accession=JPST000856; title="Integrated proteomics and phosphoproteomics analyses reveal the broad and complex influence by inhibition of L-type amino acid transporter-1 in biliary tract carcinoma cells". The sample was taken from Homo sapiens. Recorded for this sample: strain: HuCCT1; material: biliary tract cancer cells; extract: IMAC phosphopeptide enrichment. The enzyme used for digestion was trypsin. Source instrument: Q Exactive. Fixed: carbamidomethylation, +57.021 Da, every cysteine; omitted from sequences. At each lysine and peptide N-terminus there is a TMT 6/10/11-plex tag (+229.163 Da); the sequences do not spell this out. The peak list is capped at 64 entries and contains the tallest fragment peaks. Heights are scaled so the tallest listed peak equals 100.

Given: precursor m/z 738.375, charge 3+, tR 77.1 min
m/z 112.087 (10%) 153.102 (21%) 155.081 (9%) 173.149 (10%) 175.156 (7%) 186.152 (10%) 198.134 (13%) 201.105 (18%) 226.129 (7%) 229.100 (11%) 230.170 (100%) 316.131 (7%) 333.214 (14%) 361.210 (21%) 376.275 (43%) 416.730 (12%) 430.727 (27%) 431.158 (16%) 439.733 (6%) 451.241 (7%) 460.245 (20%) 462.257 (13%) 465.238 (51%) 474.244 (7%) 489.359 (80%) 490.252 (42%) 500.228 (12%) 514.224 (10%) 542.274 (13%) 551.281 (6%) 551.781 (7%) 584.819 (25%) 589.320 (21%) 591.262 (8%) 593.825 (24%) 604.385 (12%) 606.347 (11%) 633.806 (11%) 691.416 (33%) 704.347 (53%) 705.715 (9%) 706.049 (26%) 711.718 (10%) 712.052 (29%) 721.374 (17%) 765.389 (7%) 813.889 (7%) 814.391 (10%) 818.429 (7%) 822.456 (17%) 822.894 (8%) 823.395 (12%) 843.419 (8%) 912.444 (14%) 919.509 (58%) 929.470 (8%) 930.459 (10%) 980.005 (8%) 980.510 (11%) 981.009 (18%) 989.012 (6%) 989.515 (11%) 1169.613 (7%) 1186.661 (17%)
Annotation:
112.09  R-NH3 immonium
155.08  PG internal
201.11  PM-CO internal
229.10  PM internal
230.17  cleaved tag
316.13  PMS internal
333.21  a1
361.21  b1
376.28  y1
430.73  b5^2
431.16  PMSD internal
462.26  a2
465.24  b6-H3PO4^2
489.36  y2
490.25  b2
514.22  b6^2
542.27  b8-H3PO4^2
589.32  b3
591.26  b8^2
604.39  y3
691.42  y4
704.35  b4
705.72  precursor-H3PO4^3
813.89  b13-H3PO4^2
814.39  b13-H3PO4^2 M+1
822.46  y5
843.42  b5-NH3
919.51  y6
929.47  b6-H3PO4
1186.66  y9
Sequence: MEVDRS[Phospho]PGLPMSDLK (prob. 99%)
Mods: phosphorylation on S6 | Chemical formula: C86[13C]8H160N21[15N]2O31PS2 | Calculated monoisotopic mass: 2212.1039 Da | Bonds covered: 13 of 14 | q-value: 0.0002 | Protein match: Myosin phosphatase Rho-interacting protein (MPRIP, Q6WCQ1) | Position in protein: 614-628 | Residues the ladder does not order: P7-G8